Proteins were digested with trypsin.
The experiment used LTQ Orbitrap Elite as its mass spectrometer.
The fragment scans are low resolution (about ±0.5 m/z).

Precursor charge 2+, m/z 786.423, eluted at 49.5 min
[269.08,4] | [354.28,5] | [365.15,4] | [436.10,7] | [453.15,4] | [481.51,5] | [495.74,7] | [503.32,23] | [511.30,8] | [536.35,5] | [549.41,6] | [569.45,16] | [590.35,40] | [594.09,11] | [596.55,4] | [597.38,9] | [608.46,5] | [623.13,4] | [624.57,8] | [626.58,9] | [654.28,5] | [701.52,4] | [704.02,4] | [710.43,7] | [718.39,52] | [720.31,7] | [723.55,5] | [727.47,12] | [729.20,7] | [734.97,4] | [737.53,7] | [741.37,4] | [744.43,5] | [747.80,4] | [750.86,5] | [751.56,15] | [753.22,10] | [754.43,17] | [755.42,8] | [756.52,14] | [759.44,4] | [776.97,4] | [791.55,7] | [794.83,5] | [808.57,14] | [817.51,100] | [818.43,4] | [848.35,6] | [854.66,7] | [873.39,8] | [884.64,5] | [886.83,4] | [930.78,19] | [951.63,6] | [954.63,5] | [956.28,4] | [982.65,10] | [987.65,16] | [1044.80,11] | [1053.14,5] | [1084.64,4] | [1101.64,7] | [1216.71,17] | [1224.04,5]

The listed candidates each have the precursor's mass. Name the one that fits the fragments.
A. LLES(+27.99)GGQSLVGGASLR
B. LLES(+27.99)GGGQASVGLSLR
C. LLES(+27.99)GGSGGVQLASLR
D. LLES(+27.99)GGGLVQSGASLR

D, that is, LLES(+27.99)GGGLVQSGASLR.

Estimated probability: 90%
Ion assignments:
y5: 503.32
y6: 590.35
y7: 718.39
y8: 817.51
y9: 930.78
y10: 987.65
y11: 1044.80
y12: 1101.64
y13: 1216.71
b9: 854.66
b10: 982.65
y12-NH3: 1084.64
b8-H2O: 737.53
a8: 727.47
y8 M+1: 818.43